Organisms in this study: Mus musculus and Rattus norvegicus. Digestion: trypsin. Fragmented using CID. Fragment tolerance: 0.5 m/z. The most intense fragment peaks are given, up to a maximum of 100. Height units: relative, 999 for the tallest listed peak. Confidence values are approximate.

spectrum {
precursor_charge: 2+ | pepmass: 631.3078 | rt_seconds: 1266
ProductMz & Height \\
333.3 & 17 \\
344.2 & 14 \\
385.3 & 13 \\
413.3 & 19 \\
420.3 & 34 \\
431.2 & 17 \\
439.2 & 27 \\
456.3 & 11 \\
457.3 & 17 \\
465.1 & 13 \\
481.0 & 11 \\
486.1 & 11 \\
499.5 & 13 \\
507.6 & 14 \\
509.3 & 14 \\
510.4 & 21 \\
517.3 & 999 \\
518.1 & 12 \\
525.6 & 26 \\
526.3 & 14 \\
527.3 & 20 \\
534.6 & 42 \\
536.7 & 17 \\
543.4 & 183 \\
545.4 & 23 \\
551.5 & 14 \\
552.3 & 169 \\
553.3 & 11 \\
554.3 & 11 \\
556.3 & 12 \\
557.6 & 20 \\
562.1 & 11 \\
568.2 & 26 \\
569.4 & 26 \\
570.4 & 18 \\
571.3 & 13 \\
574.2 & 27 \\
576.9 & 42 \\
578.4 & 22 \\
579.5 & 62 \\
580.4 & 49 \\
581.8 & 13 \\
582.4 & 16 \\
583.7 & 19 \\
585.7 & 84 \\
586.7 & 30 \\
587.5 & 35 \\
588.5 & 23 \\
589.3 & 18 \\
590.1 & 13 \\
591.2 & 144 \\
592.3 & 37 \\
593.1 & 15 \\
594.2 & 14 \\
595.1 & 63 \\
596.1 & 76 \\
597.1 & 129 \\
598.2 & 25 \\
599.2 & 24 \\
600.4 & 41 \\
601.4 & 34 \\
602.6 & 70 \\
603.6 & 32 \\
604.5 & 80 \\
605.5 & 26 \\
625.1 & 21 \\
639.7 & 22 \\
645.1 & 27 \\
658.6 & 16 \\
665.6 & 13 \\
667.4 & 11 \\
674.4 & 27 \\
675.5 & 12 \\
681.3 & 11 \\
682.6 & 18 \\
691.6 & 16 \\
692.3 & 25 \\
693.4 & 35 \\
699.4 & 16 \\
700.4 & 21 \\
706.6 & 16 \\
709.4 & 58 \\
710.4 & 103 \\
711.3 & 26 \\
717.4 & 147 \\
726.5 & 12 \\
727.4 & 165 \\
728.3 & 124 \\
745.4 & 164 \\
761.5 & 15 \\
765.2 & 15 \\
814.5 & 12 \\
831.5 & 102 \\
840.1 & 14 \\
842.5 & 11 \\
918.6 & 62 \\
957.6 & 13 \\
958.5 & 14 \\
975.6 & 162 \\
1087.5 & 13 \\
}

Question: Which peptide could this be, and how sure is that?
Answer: ASQGSNSLPSSAR (99%)

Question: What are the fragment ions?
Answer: 420.3 -> y4, 517.3 -> y5, 717.4 -> y7, 831.5 -> y8, 918.6 -> y9, 975.6 -> y10, 552.3 -> y11++, 545.4 -> b6, 745.4 -> b8, 700.4 -> y7-NH3, 543.4 -> y11-H2O++, 527.3 -> b6-H2O, 727.4 -> b8-H2O, 518.1 -> y5 isotope

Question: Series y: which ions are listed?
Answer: y4, y5, y7, y8, y9, y10 and y11.

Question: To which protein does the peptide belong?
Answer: Disks large homolog 5 (Dlg5, E9Q9R9, Mus musculus), residues 1248 to 1260; number of other genes with the same peptide: 1.

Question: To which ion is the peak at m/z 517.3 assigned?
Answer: m/z 517.3 is y5: the last 5 residues (PSSAR), charge 1+.